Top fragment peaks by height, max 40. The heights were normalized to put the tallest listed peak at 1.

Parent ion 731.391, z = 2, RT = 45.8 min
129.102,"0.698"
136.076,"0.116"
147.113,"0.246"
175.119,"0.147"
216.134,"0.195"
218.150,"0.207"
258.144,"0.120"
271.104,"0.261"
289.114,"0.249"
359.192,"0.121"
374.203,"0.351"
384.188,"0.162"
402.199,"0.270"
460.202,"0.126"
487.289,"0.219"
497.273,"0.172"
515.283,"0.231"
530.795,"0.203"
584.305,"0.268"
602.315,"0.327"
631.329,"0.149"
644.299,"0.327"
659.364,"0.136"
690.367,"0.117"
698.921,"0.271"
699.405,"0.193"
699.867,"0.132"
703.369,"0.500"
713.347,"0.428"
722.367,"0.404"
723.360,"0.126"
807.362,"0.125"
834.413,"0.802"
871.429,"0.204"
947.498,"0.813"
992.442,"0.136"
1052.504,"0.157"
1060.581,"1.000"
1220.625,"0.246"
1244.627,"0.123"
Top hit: GSSGILIMNNKEAK
Est. probability: 0.99
Elemental formula: C61H108N18O21S
Bonds covered: 8 of 13
Observed mass: 1460.767 Da
Residues whose order the peaks leave open: G1-S2, S3-G4, N9-E12
Labelled peaks: 129.102 y1-H2O, 147.113 y1, 218.150 y2, 258.144 internal KE, 271.104 b4-H2O, 289.114 b4, 374.203 a5, 384.188 b5-H2O, 402.199 b5, 487.289 a6, 497.273 b6-H2O, 515.283 b6, 530.795 y9(2+), 659.364 y12(2+), 703.369 y6, 834.413 y7, 947.498 y8, 1060.581 y9, 1244.627 b12

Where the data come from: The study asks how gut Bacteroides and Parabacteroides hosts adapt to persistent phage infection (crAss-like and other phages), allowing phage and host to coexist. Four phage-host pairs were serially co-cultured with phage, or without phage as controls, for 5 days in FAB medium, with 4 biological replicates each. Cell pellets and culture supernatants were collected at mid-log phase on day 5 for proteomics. Cleaved with trypsin. These are HCD spectra acquired on Orbitrap Exploris 480.